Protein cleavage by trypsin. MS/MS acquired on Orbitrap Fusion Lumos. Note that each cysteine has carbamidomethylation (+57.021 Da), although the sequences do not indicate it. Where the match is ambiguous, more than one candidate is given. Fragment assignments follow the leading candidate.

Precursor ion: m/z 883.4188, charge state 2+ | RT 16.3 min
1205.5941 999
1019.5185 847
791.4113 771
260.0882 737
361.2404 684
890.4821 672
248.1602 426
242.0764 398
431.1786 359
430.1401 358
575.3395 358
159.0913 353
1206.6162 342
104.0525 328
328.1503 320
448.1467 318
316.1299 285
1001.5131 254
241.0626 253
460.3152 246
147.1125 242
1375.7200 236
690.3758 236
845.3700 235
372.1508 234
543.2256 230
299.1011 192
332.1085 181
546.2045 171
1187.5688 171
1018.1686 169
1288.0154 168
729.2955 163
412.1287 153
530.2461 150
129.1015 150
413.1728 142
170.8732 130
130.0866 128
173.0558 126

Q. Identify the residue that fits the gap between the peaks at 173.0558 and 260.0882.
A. Here the gap is 87.0324, a match for serine (S) with its residue mass of 87.0320.

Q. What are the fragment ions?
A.
y1 +K 147.11
y2 +T 248.16
y3 +L 361.24
y4 +V 460.32
y5 +D 575.34
y6 +D 690.38
y7 +T 791.41
y8 +V 890.48
y9 +E 1019.52
y10 +W 1205.59
y12 +GL 1375.72
b2 +DG 173.06
b3 +S 260.09
b5 +MG 448.15
y1-H2O 129.10
y1-NH3 130.09
y9-H2O 1001.51
b3-H2O 242.08
b5-H2O 430.14
b6-H2O 543.23
b7-H2O 729.30
int WE 316.13
int TDD 332.11
int VTDD 431.18
imm(M) 104.05
imm(W) 159.09

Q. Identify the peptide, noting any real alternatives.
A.
#1 DGSMGLWEVTDDVLTK | 0.99